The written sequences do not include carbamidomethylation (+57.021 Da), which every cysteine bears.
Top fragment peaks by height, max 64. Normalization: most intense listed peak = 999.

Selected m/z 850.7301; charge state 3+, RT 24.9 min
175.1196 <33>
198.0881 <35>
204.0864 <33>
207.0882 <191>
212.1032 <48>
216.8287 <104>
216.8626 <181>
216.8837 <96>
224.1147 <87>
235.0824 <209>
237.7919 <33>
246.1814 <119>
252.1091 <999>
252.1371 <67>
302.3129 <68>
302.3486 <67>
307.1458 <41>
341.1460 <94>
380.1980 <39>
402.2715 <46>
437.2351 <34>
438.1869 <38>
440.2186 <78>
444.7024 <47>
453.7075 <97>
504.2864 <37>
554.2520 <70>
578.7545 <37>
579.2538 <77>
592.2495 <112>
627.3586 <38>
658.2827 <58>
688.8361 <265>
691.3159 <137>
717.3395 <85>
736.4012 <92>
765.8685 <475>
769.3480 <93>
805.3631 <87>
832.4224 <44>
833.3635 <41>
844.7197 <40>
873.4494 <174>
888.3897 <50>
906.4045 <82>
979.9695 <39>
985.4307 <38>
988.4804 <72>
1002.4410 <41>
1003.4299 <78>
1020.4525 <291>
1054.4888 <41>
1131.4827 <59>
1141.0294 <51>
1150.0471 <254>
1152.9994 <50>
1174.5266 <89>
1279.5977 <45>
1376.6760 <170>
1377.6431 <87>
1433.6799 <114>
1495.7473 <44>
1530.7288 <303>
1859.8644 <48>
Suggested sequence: HNPNEVNTNPGPGAYDHGNYGVVK
Estimated confidence: 99%
Next best: none found
Molecular formula: C110H160N34O37; Calculated mass: 2549.1684 Da; Precursor mass error: +0.0 ppm; Share of listed intensity explained: 75%; Cleavages seen: 14 of 23; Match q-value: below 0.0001; Stretches of unproven order: H1-N2, P3-E5, G13-Y15, G18-Y20, G21-V22, V23-K24
Marked peaks: 212.1032 int(NP); 224.1147 a2; 235.0824 b2-NH3; 246.1814 y2; 252.1091 b2; 341.1460 int(PNE); 402.2715 y4; 437.2351 y8²⁺; 444.7024 b8-H2O²⁺; 453.7075 b8²⁺; 578.7545 b11-H2O²⁺; 579.2538 b11-NH3²⁺; 592.2495 b5; 688.8361 y13²⁺; 691.3159 b6; 717.3395 y14²⁺; 736.4012 y7; 765.8685 y15²⁺; 805.3631 b7; 844.7197 precursor-H2O³⁺; 873.4494 y8; 888.3897 b8-H2O; 906.4045 b8; 979.9695 y19²⁺; 988.4804 y9; 1002.4410 b9-H2O; 1003.4299 b9-NH3; 1020.4525 b9; 1141.0294 y22-H2O²⁺; 1150.0471 y22²⁺; 1152.9994 b22²⁺; 1174.5266 b11; 1279.5977 y12; 1376.6760 y13; 1433.6799 y14; 1530.7288 y15; 1859.8644 y18

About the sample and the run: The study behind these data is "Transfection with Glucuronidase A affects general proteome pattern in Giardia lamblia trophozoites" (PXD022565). Biological source: Giardia duodenalis assemblage B. Trophozoite pellets lysed in 8 M urea, reduced, alkylated, acetone precipitated, trypsin digested; 500 ng injected in triplicate on EASY-nLC 1000 C18 60 min gradient, Q Exactive HF, top-15 data-dependent acquisition. Proteins were digested with trypsin. Precursors were fragmented using HCD; instrument: Q Exactive HF.